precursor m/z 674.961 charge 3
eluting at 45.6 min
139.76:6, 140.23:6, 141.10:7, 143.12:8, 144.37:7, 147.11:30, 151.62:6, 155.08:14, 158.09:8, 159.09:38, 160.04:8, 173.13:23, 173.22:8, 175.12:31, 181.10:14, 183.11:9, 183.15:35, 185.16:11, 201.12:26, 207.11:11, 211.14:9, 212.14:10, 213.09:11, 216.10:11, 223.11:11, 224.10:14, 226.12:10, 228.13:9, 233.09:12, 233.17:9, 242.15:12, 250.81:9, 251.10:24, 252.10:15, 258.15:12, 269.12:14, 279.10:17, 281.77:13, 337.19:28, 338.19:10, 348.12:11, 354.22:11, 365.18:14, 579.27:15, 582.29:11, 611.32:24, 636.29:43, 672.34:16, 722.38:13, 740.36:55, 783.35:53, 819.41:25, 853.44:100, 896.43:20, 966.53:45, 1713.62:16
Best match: YDWKDSNM[Oxidation]ALFGSDTEK
Chance of being right: 0.90
Mods: oxidation on M8 | Monoisotopic mass: 2021.8677 Da | Backbone bonds with an ion: 6 of 16 | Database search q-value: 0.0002 | From protein: Actin-modulator (RRG08_012697, A0AAE1DWH0) | Observed mass: 2021.861 Da | Order taken from the database: Y1-D2, W3-A9, S13-E16
Assignments: y1 147.11; immonium W 159.09; a2 251.10; y2-H2O 258.15; b2 279.10; y5 579.27; y6 636.29; y7 783.35; y8 896.43
Further peaks fit a co-eluting peptide: NGPILLETATYR [z=2] - y1 175.12; b3 269.12; y5 611.32; y6 740.36; y7 853.44; y8 966.53

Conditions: The sample comes from Elysia crispata. The study characterises the protein composition of mucus secreted by the photosynthetic sea slug Elysia crispata. Mucus was collected from laboratory-reared adults as three pooled samples (seven animals each) to assess sampling reproducibility and annotate mucus protein functions. Conditions of this sample: material: mucus; time: adult. Cleaved with trypsin. MS instrument: Q Exactive | fragmentation: HCD.